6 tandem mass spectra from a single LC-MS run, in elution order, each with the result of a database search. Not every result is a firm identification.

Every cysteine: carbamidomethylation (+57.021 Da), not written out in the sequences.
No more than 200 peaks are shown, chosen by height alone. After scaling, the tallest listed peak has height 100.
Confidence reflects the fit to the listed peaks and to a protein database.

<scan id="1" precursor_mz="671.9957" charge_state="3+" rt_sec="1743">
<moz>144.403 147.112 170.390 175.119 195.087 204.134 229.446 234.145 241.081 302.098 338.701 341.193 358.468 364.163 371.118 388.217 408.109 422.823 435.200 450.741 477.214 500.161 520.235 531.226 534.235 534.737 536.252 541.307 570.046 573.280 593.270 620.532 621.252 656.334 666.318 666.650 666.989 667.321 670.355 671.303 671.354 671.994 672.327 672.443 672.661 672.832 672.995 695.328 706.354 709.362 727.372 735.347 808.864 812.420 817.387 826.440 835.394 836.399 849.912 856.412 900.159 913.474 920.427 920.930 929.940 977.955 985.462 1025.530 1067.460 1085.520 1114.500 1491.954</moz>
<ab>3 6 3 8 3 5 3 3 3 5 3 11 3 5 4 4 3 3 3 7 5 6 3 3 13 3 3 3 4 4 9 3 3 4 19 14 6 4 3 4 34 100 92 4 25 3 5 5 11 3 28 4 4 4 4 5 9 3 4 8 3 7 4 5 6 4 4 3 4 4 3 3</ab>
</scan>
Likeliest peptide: RQLEEAEEEAQRANANR (secure)
Precursor error: +1.4 ppm
Bonds covered: 9 of 16
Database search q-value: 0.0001
Annotated peaks:
y1+	175.119
y8++	450.741
b10++	593.270
b5+	656.334
parent-NH3+++	666.318
parent-NH3+++ iso1	666.650
parent-NH3+++ iso2	666.989
parent-NH3+++ iso3	667.321
parent+++	671.994
parent+++ iso1	672.327
parent+++ iso2	672.661
parent+++ iso3	672.995
b6-H2O+	709.362
b6+	727.372
b12++	735.347
y14++	808.864
b7+	856.412
b16++	920.427
b16++ iso1	920.930
b8+	985.462
b9+	1114.500
Further peaks fit a co-eluting peptide: TGVHHYSGNNIELGTACGK [z=3] - y1+ 147.112, y2+ 204.134, y3+ 364.163, y4+ 435.200, y5+ 536.252, b6+ 695.328, y7+ 706.354, y8+ 835.394, b10+ 1067.460

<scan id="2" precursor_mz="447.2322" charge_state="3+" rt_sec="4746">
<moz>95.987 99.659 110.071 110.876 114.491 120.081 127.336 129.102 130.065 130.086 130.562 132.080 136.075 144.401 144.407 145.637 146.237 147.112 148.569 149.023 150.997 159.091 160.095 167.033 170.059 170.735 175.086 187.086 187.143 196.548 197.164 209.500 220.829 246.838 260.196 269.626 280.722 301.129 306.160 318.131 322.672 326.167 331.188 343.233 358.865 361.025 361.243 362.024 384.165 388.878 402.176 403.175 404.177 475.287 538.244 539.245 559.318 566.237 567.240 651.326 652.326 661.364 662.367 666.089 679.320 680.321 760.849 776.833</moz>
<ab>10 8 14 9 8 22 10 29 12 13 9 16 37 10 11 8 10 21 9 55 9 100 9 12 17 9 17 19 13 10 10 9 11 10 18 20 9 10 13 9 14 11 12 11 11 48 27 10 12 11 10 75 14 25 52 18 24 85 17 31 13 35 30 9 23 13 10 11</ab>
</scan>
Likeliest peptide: MRDYIWNTLK (secure)
Precursor error: -0.5 ppm
Bonds covered: 7 of 9
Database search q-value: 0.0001
Annotated peaks:
y1-H2O+	129.102
y1-NH3+	130.086
Imm-Y	136.075
y1+	147.112
Imm-W	159.091
Imm-W iso1	160.095
y2+	260.196
internal-WN	301.129
y5-NH3++	322.672
y5++	331.188
y3-H2O+	343.233
y3+	361.243
internal-WNT-H2O	384.165
internal-WNT	402.176
b3+	403.175
b3+ iso1	404.177
y4+	475.287
a4+	538.244
a4+ iso1	539.245
b4+	566.237
b4+ iso1	567.240
a5+	651.326
a5+ iso1	652.326
y5+	661.364
y5+ iso1	662.367
b5+	679.320
b5+ iso1	680.321

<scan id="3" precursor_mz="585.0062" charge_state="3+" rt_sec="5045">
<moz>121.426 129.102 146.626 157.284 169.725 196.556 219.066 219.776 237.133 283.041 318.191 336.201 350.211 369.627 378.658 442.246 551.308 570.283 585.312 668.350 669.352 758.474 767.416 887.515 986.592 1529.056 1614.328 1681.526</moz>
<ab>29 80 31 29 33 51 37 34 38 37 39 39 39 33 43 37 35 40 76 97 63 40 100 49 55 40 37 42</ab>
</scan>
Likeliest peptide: HVVFGQVVEGLDVVKK (probable)
Precursor error: +1.9 ppm
Bonds covered: 6 of 15
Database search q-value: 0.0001
Annotated peaks:
y1-H2O+	129.102
b2+	237.133
b3-H2O+	318.191
b3+	336.201
b6+	668.350
b6+ iso1	669.352
y7+	758.474
b7+	767.416
y8+	887.515
y9+	986.592

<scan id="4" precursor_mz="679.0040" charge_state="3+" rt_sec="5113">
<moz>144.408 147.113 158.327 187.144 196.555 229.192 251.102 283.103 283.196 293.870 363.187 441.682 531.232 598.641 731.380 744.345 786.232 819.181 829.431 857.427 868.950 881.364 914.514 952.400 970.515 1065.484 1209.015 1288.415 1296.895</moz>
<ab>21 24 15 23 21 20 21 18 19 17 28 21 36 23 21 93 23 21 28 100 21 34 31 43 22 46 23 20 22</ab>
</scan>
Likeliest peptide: RMENVNILIANTGMDTDK (probable)
Precursor error: +1.4 ppm
Bonds covered: 8 of 17
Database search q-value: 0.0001
Annotated peaks:
y1+	147.113
y3+	363.187
b4+	531.232
b6+	744.345
a7+	829.431
b7+	857.427
y8+	881.364
y9+	952.400
b8+	970.515
y10+	1065.484

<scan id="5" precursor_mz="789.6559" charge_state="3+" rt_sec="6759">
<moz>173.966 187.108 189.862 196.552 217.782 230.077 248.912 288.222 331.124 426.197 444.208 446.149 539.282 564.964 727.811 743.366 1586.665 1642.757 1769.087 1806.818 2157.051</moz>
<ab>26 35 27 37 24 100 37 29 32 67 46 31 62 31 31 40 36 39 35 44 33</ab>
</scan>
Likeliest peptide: DNLTLWTSENQGDEGETGDGDN (uncertain)
Annotated peaks:
b2+	230.077
internal-SEN	331.124
b4-H2O+	426.197
b4+	444.208
b5-H2O+	539.282
b6+	743.366
b14-NH3+	1586.665

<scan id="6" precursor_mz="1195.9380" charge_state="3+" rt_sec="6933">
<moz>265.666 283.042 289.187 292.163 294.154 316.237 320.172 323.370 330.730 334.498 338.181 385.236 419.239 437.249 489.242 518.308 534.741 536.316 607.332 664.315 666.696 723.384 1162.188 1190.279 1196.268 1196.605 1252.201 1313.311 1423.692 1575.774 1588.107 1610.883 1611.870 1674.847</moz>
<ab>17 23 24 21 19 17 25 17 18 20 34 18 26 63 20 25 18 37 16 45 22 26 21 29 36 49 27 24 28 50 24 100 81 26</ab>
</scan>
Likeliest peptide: HTVVVADTGDFNAIDEYKPQDATTNPSLILAAAK (uncertain)
Annotated peaks:
y3+	289.187
internal-YK	292.163
b3-H2O+	320.172
b3+	338.181
b4-H2O+	419.239
b4+	437.249
b10-H2O++	489.242
b5-H2O+	518.308
b5+	536.316
b13++	664.315
b14-NH3+	1423.692
y16+	1610.883

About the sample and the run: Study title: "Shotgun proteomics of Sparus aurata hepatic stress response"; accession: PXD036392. In terms of species, the sample is from Sparus aurata. Liver proteins extracted in urea/thiourea/CHAPS, cleaned up, SP3 digestion with Trypsin/LysC; 500 ng peptides on nanoLC (50 cm C18 EASY-Spray) coupled to Q Exactive, positive-mode DDA top-10 HCD, label-free. Conditions of this sample: material: liver; trial: overcrowding; time: 54 days. Protein cleavage by trypsin. The mass spectrometer used for acquisition was Q Exactive.